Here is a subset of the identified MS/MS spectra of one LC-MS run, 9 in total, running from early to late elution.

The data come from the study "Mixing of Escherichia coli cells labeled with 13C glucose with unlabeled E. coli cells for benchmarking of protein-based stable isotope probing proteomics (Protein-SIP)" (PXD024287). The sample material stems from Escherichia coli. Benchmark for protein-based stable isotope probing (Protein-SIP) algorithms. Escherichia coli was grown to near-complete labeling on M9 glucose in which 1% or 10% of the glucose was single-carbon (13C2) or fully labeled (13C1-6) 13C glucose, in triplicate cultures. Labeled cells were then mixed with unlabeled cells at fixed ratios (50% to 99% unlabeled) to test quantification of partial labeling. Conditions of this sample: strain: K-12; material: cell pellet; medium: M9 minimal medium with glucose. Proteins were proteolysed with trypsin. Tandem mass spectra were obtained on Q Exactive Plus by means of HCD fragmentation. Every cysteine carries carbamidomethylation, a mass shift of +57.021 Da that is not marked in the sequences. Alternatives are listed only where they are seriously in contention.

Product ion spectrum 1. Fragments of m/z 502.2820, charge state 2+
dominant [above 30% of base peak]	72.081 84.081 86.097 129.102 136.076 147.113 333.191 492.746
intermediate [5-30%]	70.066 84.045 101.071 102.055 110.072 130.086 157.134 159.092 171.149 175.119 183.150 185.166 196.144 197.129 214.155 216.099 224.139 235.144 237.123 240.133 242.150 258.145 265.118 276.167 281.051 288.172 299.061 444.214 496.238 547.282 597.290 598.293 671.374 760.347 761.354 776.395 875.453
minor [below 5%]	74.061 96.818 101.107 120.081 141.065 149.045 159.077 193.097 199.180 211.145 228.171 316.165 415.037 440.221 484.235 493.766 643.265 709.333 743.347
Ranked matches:
  KVSQLDWK 0.98
Calculated mass: 1002.5498 Da; Precursor mass error: -0.4 ppm; Explained intensity: 43%; Cleavages seen: 4 of 7; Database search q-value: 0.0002; Neutral mass: 1002.549 Da
Peak assignments:
y1 +K 147.113
y2 +W 333.191
y6 776.395
y7 +V 875.453
b2 +KV 228.171
b6 671.374
y1-H2O 129.102
y1-NH3 130.086
y2-NH3 316.165
b2-NH3 211.145
a1 101.107
precursor-NH3 2+ 493.766
imm V 72.081
imm Q-NH3 84.045
imm K-NH3 84.081
imm L/I 86.097
imm Q 101.071
imm W 159.092

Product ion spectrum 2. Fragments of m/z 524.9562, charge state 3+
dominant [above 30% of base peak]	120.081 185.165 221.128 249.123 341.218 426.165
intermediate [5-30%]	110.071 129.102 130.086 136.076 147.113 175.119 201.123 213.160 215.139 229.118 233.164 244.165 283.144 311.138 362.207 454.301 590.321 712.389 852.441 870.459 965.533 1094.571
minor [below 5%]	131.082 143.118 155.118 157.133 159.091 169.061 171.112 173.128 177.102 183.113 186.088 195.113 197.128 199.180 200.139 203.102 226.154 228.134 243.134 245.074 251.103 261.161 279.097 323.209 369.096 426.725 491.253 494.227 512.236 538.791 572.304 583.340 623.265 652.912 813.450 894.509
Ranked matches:
  TFLVEIGTEELPPK 0.99
Calculated mass: 1571.8447 Da; Precursor mass error: +1.3 ppm; Explained intensity: 76%; Cleavages seen: 10 of 13; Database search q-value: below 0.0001; Neutral mass: 1571.847 Da
Peak assignments:
y1 +K 147.113
y2 +P 244.165
y3 +P 341.218
y3 2+ 171.112
y4 +L 454.301
y5 +E 583.340
y6 +E 712.389
y8 +GT 870.459
b2 +TF 249.123
b3 +L 362.207
b5 +VE 590.321
y1-H2O 129.102
y1-NH3 130.086
y2-H2O 226.154
y3-H2O 323.209
y8-H2O 852.441
y8-H2O 2+ 426.725
y9-H2O 965.533
y10-H2O 1094.571
b5-H2O 572.304
a2 221.128
internal-LV-CO 185.165
internal-PP 195.113
internal-VE-CO 201.123
internal-LV 213.160
internal-EI-CO 215.139
internal-VE 229.118
internal-FL-CO 233.164
internal-EI 243.134
internal-FL 261.161
imm F 120.081

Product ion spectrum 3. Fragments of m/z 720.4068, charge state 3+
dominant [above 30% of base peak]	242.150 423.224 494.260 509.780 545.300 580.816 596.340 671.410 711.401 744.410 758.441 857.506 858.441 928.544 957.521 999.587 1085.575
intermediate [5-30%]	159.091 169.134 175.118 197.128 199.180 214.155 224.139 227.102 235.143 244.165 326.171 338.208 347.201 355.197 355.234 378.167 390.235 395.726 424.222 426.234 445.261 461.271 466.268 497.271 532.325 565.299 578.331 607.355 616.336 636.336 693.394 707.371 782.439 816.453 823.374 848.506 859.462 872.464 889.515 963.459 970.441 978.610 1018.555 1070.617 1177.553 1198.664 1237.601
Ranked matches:
  APSVAAVPPVEAAAAVSPLASGVK 0.95
  PASVAAVPPVEAAAAVSPLASGVK 0.05
Two adjacent residues could be the other way round.
Calculated mass: 2158.1998 Da; Precursor mass error: -0.6 ppm; Explained intensity: 45%; Cleavages seen: 15 of 23; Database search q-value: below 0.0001; Neutral mass: 2158.199 Da
Peak assignments, assuming the first:
y4 390.235
y5 +A 461.271
y7 +PL 671.410
y8 +S 758.441
y9 +V 857.506
y10 +A 928.544
y11 +A 999.587
y12 +A 1070.617
y17 2+ 782.439
b4 355.197
b5 +A 426.234
b6 +A 497.271
b7 +V 596.340
b8 +P 693.394
b10 +PV 889.515
b11 +E 1018.555
b7-H2O 578.331
internal-PVE 326.171
internal-PPVE 423.224
internal-PPVEA 494.260
internal-PPVEAA 565.299
Probable second peptide in the scan: QLIQVNPDILMR, charge 2, m/z 720.41; its peaks: y1 175.118, b2 242.150, b3 355.234, y4 532.325, y6 744.410, y8 957.521, y9 1085.575, y10 1198.664

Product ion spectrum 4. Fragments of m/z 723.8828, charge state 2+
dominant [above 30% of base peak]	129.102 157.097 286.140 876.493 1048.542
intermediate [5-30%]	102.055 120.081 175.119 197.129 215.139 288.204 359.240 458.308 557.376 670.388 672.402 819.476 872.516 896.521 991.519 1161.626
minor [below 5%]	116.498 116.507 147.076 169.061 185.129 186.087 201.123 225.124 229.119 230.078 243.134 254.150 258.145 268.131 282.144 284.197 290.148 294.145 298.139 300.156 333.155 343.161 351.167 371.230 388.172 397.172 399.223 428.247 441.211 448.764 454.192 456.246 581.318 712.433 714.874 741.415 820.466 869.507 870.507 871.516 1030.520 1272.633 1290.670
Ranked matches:
  GVEIGDGFDVVALR 0.99
Calculated mass: 1445.7514 Da; Precursor mass error: -0.3 ppm; Explained intensity: 86%; Cleavages seen: 12 of 13; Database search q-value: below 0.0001; Neutral mass: 1445.751 Da
Peak assignments:
y1 +R 175.119
y2 +L 288.204
y3 +A 359.240
y4 +V 458.308
y5 +V 557.376
y6 +D 672.402
y7 +F 819.476
y8 +G 876.493
y9 +D 991.519
y10 +G 1048.542
y11 +I 1161.626
y11 2+ 581.318
y12 +E 1290.670
b2 +GV 157.097
b3 +E 286.140
b4 +I 399.223
b5 +G 456.246
b3-H2O 268.131
a2 129.102
a3 258.145
a4 371.230
a5 428.247
precursor-H2O 2+ 714.874
internal-AL 185.129
internal-VE-CO 201.123
internal-EI-CO 215.139
internal-EI-H2O 225.124
internal-VE 229.119
internal-GDG 230.078
internal-EI 243.134
internal-EIG-H2O 282.144
internal-VAL 284.197
internal-EIG 300.156
internal-IGDG 343.161
imm E 102.055
imm F 120.081

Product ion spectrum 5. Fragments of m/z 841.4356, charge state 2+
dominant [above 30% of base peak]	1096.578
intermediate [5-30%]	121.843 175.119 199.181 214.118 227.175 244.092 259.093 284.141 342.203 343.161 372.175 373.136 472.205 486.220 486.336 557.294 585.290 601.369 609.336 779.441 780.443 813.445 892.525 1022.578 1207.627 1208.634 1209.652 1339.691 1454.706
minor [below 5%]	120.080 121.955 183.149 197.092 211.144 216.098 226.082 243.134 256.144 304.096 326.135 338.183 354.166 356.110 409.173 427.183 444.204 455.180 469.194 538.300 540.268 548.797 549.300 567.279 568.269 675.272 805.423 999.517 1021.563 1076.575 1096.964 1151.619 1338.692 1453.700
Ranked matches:
  VNEELPWPDDLVVR as its M+1 isotope 0.90
Calculated mass: 1679.8519 Da; Explained intensity: 62%; Cleavages seen: 9 of 13; Neutral mass: 1680.857 Da (M+1 peak)
Peak assignments:
y1 +R 175.119
y4 +LVV 486.336
y5 +D 601.369
y7 +PD 813.445
y8 +W 999.517
y9 +P 1096.578
y9 2+ 548.797
y10 +L 1209.652
y11 +E 1338.692
b2 +VN 214.118
b3 +E 343.161
b4 +E 472.205
b5 +L 585.290
b2-NH3 197.092
b3-NH3 326.135
b4-NH3 455.180
b5-H2O 567.279
b5-NH3 568.269
a5 557.294
internal-LP-CO 183.149
internal-LP 211.144
internal-NE-CO 216.098
internal-NE-H2O 226.082
internal-EL 243.134
internal-NE 244.092
internal-PW-CO 256.144
internal-EE 259.093
internal-PW 284.141
internal-EEL-H2O 354.166
internal-EEL 372.175
internal-NEE 373.136
internal-NEEL 486.220
internal-PDDLV 540.268
y9 2+ isotope 549.300
y11 isotope 1339.691
Probable second peptide in the scan: LIDMGEEIGLATVYR, charge 2, m/z 840.43; its peaks: b2 227.175, y2 338.183, b3 342.203, y4 538.300, y5 609.336, y7 779.441, y8 892.525, y9 1021.563, y11 1207.627, y13 1453.700

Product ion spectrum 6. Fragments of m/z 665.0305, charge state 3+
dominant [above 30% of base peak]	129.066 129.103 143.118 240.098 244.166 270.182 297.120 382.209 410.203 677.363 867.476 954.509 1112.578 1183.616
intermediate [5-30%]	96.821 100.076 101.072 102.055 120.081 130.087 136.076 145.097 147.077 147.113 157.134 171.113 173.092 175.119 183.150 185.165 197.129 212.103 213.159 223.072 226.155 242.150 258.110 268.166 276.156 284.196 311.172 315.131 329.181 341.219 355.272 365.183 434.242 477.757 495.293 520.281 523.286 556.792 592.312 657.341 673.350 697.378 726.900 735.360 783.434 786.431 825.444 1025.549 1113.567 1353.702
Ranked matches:
  EQGLLVGLASASPLHMLEK 0.99
Calculated mass: 1992.0714 Da; Precursor mass error: -0.9 ppm; Explained intensity: 63%; Cleavages seen: 14 of 18; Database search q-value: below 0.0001; Neutral mass: 1992.070 Da
Peak assignments:
y1 +K 147.113
y2 +E 276.156
y4 +ML 520.281
y5 +H 657.341
y7 +PL 867.476
y7 2+ 434.242
y8 +S 954.509
y8 2+ 477.757
y9 +A 1025.549
y10 +S 1112.578
y10 2+ 556.792
y11 +A 1183.616
y11 2+ 592.312
y13 2+ +GL 677.363
y14 2+ +V 726.900
y15 2+ +L 783.434
b2 +EQ 258.110
b3 +G 315.131
y1-H2O 129.103
y1-NH3 130.087
b2-H2O 240.098
b3-H2O 297.120
b4-H2O 410.203
b5-H2O 523.286
a1 102.055
internal-GL-CO 143.118
internal-GL 171.113
internal-LV-CO 185.165
internal-LV 213.159
internal-GLA 242.150
internal-LVG 270.182
internal-GLL 284.196
internal-GLAS 329.181
internal-VGLA 341.219
imm Q 101.072

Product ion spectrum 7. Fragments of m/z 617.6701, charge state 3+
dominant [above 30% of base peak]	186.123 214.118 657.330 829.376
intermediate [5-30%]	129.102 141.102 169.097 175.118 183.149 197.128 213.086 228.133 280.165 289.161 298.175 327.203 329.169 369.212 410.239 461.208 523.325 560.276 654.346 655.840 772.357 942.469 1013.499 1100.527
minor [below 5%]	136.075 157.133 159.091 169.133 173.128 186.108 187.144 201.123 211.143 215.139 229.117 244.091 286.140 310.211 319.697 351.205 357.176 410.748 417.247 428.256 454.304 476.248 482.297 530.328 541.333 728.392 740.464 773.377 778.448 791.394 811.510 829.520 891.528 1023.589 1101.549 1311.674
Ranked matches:
  NVLTIPLSALGDPVGDNR 0.99
Calculated mass: 1849.9898 Da; Precursor mass error: -0.7 ppm; Explained intensity: 81%; Cleavages seen: 14 of 17; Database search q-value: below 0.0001; Neutral mass: 1849.988 Da
Peak assignments:
y1 +R 175.118
y2 +N 289.161
y4 +GD 461.208
y5 +V 560.276
y6 +P 657.330
y6 2+ 329.169
y7 +D 772.357
y8 +G 829.376
y9 +L 942.469
y10 +A 1013.499
y11 +S 1100.527
y13 2+ +PL 655.840
b2 +NV 214.118
b3 +L 327.203
b4 +T 428.256
b5 +I 541.333
b4-H2O 410.239
b5-H2O 523.325
b9-H2O 891.528
a2 186.123
internal-PV-CO 169.133
internal-LS-CO 173.128
internal-IP-CO 183.149
internal-LT-CO 187.144
internal-PV 197.128
internal-LS 201.123
internal-IP 211.143
internal-DP 213.086
internal-LT 215.139
internal-PLS-H2O 280.165
internal-LGD 286.140
internal-PLS 298.175
internal-PLSA 369.212
internal-PLSAL 482.297
Probable second peptide in the scan: AGDIAAAIGLKDVTTGDTLCDPDAPIILER, charge 5, m/z 617.12; its peaks: b3 244.091, b4 357.176, y3 417.247, y4 530.328, y6 740.464

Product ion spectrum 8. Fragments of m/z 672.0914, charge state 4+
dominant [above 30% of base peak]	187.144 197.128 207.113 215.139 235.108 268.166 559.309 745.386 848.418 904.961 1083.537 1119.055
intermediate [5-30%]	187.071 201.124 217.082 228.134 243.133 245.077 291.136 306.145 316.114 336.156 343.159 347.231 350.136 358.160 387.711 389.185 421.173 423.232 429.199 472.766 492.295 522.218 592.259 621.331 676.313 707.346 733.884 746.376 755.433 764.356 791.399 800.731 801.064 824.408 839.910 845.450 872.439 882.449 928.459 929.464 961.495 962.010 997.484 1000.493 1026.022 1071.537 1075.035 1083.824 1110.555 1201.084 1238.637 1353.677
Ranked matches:
  ITAYADELLNDLDKLDHWPDTVK 0.99
Calculated mass: 2684.3334 Da; Precursor mass error: +1.2 ppm; Explained intensity: 83%; Cleavages seen: 18 of 22; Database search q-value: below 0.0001; Neutral mass: 2684.336 Da
Peak assignments:
y3 +TVK 347.231
y5 +PD 559.309
y6 +W 745.386
y7 +H 882.449
y8 +D 997.484
y9 +L 1110.555
y10 +K 1238.637
y11 +D 1353.677
y12 2+ +L 733.884
y13 2+ +D 791.399
y14 2+ +N 848.418
y15 2+ +L 904.961
y16 2+ +L 961.495
y17 2+ +E 1026.022
y18 2+ +D 1083.537
y19 2+ +A 1119.055
y19 3+ 746.376
y20 3+ +Y 800.731
y21 3+ +A 824.408
b2 +IT 215.139
y14-NH3 2+ 839.910
y18-NH3 2+ 1075.035
b2-H2O 197.128
b3-H2O 268.166
a2 187.144
internal-AD 187.071
internal-TV 201.124
internal-AY-CO 207.113
internal-DT 217.082
internal-LN 228.134
internal-AY 235.108
internal-EL 243.133
internal-DE 245.077
internal-AYA 306.145
internal-ADE 316.114
internal-TAY 336.156
internal-LND 343.159
internal-YAD 350.136
internal-DEL 358.160
internal-AYAD 421.173
internal-ADEL 429.199
y20 3+ isotope 801.064

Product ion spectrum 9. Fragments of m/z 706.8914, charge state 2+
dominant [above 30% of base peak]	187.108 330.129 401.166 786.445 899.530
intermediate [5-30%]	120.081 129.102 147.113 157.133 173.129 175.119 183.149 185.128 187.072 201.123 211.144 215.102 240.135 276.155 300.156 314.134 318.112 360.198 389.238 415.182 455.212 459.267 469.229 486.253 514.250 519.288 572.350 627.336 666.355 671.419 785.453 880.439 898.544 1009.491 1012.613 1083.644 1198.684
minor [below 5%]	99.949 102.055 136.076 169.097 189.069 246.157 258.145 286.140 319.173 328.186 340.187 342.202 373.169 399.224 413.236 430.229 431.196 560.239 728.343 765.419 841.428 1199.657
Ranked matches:
  DVDALIDVLVNAR 0.99
Calculated mass: 1411.7671 Da; Precursor mass error: +0.8 ppm; Explained intensity: 73%; Cleavages seen: 11 of 12; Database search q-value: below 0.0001; Neutral mass: 1411.768 Da
Peak assignments:
y1 +R 175.119
y2 +A 246.157
y3 +N 360.198
y4 +V 459.267
y5 +L 572.350
y6 +V 671.419
y7 +D 786.445
y8 +I 899.530
y9 +L 1012.613
y10 +A 1083.644
y11 +D 1198.684
b2 +DV 215.102
b3 +D 330.129
b4 +A 401.166
b5 +L 514.250
b6 +I 627.336
b8 +DV 841.428
a2 187.108
a4 373.169
a5 486.253
internal-AL-CO 157.133
internal-AL 185.128
internal-DA 187.072
internal-VDA 286.140
internal-DAL 300.156
internal-IDV 328.186
internal-LID 342.202
internal-VDAL 399.224
internal-DALI 413.236